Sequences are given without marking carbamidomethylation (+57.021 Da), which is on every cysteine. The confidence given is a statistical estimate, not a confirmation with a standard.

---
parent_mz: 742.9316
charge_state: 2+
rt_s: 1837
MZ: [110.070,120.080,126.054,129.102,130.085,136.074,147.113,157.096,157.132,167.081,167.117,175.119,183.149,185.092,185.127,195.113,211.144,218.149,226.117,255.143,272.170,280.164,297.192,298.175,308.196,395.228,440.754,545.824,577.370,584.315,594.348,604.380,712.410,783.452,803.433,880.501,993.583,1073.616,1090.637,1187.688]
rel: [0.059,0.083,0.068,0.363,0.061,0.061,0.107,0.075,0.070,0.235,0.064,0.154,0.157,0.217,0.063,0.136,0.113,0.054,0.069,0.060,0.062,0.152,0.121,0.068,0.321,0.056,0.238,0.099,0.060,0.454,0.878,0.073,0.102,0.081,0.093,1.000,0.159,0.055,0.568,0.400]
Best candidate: PSLPPLPAKPAGSPR [very strong]
Modifications: none | Share of listed intensity explained: 84% | Residues the ladder does not order: P1-S2, P10-S13
Fragment ions: 880.501 is y9 | 594.348 is y12^2 | 1090.637 is y11 | 584.315 is y6 | 1187.688 is y12 | 308.196 is internal-LPP | 440.754 is y9^2 | 167.081 is b2-H2O | 185.092 is b2 | 993.583 is y10 | 183.149 is internal-LP-CO | 175.119 is y1 | 280.164 is b3-H2O | 195.113 is internal-PP | 297.192 is internal-PAK | 211.144 is internal-LP | 712.410 is y7 | 545.824 is y11^2 | 783.452 is y8 | 157.096 is a2 | 604.380 is internal-PPLPAK | 226.117 is internal-PAG | 298.175 is b3 | 167.117 is internal-PP-CO | 272.170 is y2 | 255.143 is y2-NH3 | 395.228 is b4 | 1073.616 is y11-NH3

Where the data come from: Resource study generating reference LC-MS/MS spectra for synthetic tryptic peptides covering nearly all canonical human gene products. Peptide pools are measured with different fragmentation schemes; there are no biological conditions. The spectra were recorded with HCD fragmentation. The sample consists of synthetic peptides.